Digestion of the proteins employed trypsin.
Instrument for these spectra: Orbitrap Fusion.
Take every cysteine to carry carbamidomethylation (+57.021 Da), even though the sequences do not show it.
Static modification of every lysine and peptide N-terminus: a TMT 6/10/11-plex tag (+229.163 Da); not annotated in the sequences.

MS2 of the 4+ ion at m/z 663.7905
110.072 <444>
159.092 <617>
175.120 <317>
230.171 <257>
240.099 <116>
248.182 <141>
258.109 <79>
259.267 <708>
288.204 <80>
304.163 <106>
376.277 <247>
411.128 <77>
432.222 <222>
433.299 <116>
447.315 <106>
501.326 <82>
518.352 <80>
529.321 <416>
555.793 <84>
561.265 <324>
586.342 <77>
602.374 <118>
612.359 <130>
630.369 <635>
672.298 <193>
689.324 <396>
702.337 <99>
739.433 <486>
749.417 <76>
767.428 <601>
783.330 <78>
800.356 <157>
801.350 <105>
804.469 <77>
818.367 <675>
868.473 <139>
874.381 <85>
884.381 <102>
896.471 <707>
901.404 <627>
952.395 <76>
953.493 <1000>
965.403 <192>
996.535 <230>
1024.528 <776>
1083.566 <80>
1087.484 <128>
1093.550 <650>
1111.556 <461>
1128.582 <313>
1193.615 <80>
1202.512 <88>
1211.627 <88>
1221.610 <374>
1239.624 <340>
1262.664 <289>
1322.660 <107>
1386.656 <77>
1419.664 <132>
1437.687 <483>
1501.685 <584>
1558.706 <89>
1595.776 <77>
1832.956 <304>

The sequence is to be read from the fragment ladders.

Precursor neutral mass is 2651.133 Da (m/z 663.7905, charge state 4+).

The y series goes from the C-terminus, and its starting value is water plus a proton (19.018):
y1 175.120: +156.102 = R
y2 304.163: +129.043 = E
y3 432.222: +128.059 = Q
y4 561.265: +129.043 = E
y5 689.324: +128.059 = Q
y6 818.367: +129.043 = E
y7 965.403: +147.036 = M(+15.99)
MH+ - last y ion: 1686.74 = a gap of unknown composition

b ladder, read from the N-terminal end, beginning with a proton (1.007):
b(n) 529.321: +528.314 = a gap consistent with L/I + W, after taking off the terminal +229.16
b(n) 630.369: +101.048 = T
b(n) 767.428: +137.059 = H
b(n) 896.471: +129.043 = E
b(n) 953.493: +57.022 = G
b(n) 1024.528: +71.035 = A
b(n) 1111.556: +87.028 = S
b(n) 1239.624: +128.068 = Q
b(n) 1386.656: +147.032 = M(+15.99)
b(n) 1501.685: +115.029 = D

Given the precursor mass, the b ion at 1501.685 and the y ion at 965.403 break bonds that are 186.06 apart: W

Combined: [gap 528.314]THEGASQM[Oxidation]DWM[Oxidation]EQEQER. These steps give only the mass of each gap.

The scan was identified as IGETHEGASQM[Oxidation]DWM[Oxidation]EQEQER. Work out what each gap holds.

528.314 = [TMT6plex]-IGE (calculated 528.311)
The whole peptide comes to 2651.143 Da, against 2651.133 measured.

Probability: 99%
Ion assignments: b7 (953.493), b8 (1024.528), b6 (896.471), y6 (818.367), b9-18 (1093.550), b4 (630.369), y7-64 (901.404), immonium W (159.092), b5 (767.428), b12 (1501.685), a5 (739.433), b12-64 (1437.687), b9 (1111.556), immonium H (110.072), b3 (529.321), y5 (689.324), b10-18 (1221.610), b10 (1239.624), y4 (561.265), y1 (175.120), whole tag (230.171), a8 (996.535), y3 (432.222), y5-17 (672.298), y7 (965.403), y6-18 (800.356), a6 (868.473), b4-18 (612.359), y8-64 (1087.484), a4 (602.374), internal EQ-18 (240.099), b11-64 (1322.660), y2 (304.163), a10 (1211.627), y9-64 (1202.512), a3 (501.326), a9 (1083.566), internal EQ (258.109), b11 (1386.656), b5-18 (749.417)